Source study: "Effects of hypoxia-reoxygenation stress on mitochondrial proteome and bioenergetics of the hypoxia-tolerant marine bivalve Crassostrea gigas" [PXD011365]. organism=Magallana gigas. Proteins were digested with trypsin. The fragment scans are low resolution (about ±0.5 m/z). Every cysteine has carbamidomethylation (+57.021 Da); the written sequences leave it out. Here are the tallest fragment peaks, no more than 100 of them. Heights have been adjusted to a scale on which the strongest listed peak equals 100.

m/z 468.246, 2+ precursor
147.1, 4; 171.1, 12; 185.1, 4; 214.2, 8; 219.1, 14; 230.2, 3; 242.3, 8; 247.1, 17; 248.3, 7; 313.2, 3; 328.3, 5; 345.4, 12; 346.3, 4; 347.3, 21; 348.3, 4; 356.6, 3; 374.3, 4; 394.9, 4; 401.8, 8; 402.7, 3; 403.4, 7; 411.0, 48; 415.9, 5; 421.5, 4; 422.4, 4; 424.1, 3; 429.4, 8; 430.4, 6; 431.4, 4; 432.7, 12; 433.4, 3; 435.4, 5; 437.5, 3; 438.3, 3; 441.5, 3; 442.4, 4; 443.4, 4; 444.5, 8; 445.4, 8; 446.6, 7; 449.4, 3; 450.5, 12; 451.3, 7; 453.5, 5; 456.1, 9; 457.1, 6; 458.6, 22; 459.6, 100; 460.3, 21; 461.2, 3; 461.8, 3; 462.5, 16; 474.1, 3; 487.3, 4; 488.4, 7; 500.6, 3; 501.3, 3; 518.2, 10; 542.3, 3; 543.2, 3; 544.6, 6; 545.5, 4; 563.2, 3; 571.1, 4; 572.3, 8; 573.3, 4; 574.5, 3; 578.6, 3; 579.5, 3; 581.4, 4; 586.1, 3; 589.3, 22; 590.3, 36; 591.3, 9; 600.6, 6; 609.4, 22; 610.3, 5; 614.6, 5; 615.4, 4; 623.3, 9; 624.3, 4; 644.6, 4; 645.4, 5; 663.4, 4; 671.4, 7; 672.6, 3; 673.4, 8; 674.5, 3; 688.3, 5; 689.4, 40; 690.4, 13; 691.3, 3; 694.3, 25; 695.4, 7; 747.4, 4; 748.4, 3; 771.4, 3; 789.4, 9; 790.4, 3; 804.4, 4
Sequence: DMVKDVTK
Confidence: very high
Alternative assignments: nothing close
Mods: none
Molecular formula: C39H70N10O14S
Monoisotopic mass: 934.4794 Da
Bond coverage: 6 of 7
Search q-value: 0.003
Stretches of unproven order: K4-D5
Assignments:
- 459.6: parent-H2O(2+)
- 411.0: y7(2+)
- 689.4: y6
- 590.3: y5
- 589.3: b5
- 347.3: y3
- 247.1: b2
- 219.1: a2
- 690.4: y6 M+1
- 345.4: y6(2+)
- 591.3: y5 M+1
- 789.4: b7
- 401.8: y7-H2O(2+)
- 688.3: b6
- 147.1: y1
- 790.4: b7 M+1
- 771.4: b7-H2O